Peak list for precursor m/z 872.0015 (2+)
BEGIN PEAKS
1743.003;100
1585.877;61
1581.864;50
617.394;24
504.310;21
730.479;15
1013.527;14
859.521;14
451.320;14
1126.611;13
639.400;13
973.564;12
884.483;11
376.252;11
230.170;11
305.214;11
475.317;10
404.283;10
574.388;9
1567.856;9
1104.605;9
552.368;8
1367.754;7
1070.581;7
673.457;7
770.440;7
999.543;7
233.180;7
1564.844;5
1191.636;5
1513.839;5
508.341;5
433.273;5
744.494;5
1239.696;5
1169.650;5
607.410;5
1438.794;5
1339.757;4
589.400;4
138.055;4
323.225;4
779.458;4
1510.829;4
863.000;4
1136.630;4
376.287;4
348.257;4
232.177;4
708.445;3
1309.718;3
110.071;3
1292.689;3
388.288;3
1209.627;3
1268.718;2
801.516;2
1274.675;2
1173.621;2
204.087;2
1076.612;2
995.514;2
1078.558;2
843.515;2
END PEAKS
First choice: [TMTpro]-AGAIIENMSTK[TMTpro]
Est. probability: 99%
Theoretical neutral mass: 1741.9894 Da | Precursor error: -0.5 ppm | Share of listed intensity explained: 55% | Bonds covered: 10 of 10 | Source protein: Protein wntless homolog (Wls, Q6P689) | Residues whose order the peaks leave open: none
Marked peaks: 305.214: cleaved tag, 348.257: a1, 376.252: b1, 433.273: b2, 451.320: y1, 504.310: b3, 552.368: y2, 589.400: a4, 617.394: b4, 639.400: y3, 730.479: b5, 770.440: y4, 859.521: b6, 863.000: prec-H2O²⁺, 884.483: y5, 973.564: b7, 995.514: y6-H2O, 1013.527: y6, 1076.612: a8, 1104.605: b8, 1126.611: y7, 1173.621: b9-H2O, 1191.636: b9, 1239.696: y8, 1274.675: b10-H2O, 1292.689: b10, 1367.754: y10, 1743.003: prec

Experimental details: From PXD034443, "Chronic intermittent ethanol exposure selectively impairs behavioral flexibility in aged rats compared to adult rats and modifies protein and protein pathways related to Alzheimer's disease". The sample was obtained from Rattus norvegicus. Protein digestion was performed with trypsin. Measurements were performed with Q Exactive HF as the instrument.